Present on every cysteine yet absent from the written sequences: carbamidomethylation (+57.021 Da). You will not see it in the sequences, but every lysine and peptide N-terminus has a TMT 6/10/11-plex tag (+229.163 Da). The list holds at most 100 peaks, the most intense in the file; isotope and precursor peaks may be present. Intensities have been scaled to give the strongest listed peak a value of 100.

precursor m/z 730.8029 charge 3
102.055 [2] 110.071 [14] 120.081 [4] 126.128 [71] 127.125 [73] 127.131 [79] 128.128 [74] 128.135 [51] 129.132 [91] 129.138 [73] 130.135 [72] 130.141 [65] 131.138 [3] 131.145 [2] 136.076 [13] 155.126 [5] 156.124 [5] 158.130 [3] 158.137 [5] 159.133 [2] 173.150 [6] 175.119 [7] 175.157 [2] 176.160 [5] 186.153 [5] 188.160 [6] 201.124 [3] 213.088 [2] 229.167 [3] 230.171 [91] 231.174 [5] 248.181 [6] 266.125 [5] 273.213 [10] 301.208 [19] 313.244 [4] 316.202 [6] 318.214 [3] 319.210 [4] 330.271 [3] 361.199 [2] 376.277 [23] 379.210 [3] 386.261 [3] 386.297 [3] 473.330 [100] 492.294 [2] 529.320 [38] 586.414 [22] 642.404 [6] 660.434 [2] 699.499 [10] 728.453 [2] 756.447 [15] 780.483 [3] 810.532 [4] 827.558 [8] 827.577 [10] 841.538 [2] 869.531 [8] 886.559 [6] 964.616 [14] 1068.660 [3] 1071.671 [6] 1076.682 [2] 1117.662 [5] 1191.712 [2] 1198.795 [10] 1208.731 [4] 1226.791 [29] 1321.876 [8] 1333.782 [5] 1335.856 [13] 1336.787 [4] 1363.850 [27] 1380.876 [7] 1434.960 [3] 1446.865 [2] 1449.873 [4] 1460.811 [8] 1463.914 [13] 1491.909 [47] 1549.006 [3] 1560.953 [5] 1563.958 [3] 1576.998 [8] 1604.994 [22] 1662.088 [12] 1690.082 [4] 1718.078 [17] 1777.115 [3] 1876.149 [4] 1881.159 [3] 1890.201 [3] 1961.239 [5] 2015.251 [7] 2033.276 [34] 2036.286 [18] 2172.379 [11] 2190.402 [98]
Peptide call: ALDLNLKHQILPK (prob. 99%)
Modified residues: only the fixed ones
Formula: C93[13C]12H179N22[15N]3O24
Calculated mass: 2189.3868 Da
Bond coverage: 12 of 12
Source protein: Cytochrome b-c1 complex subunit 7 (UQCRB, P14927)
Protein positions: 66-78
Taxon: Homo sapiens
Neutral mass: 2189.387 Da
Order not fixed by the main ion series: none
Fragment ions: 376.28 = y1; 473.33 = y2; 586.41 = y3; 699.50 = y4; 827.56 = y5; 964.62 = y6; 1321.88 = y7; 1434.96 = y8; 1549.01 = y9; 1662.09 = y10; 1777.12 = y11; 1890.20 = y12; 301.21 = b1; 529.32 = b3; 642.40 = b4; 756.45 = b5; 869.53 = b6; 1226.79 = b7; 1363.85 = b8; 1491.91 = b9; 1604.99 = b10; 1718.08 = b11; 810.53 = y5-17; 273.21 = a1; 386.30 = a2; 728.45 = a5; 841.54 = a6; 1198.80 = a7; 1335.86 = a8; 1463.91 = a9; 1577.00 = a10; 1690.08 = a11; 2190.40 = precursor; 266.13 = int(HQ); 379.21 = int(HQI); 492.29 = int(HQIL); 110.07 = H immonium; 230.17 = intact tag; 126.13 = tag reporter; 127.13 = tag reporter; 127.13 = tag reporter; 128.13 = tag reporter; 128.14 = tag reporter; 129.13 = tag reporter; 129.14 = tag reporter; 130.14 = tag reporter; 130.14 = tag reporter; 131.14 = tag reporter; 131.15 = tag reporter; 231.17 = intact tag M+1

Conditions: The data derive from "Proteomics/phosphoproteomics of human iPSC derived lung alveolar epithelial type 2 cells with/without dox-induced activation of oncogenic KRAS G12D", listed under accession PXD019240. organism=Homo sapiens. Sample conditions: strain: iPSC line with NKX2-1 GFP and SFTPC tdTomato reporters; material: iPSC-derived alveolar epithelial type 2 cells; genotype: doxycycline-inducible KRAS G12D in AAVS1; extract: whole proteome; tmt mix: doxycycline vs vehicle. The digesting enzyme was trypsin. Mass spectrometer: Q Exactive HF-X. These are deconvoluted peaks, so an ion of higher charge, the precursor included, can appear at its 1+ m/z.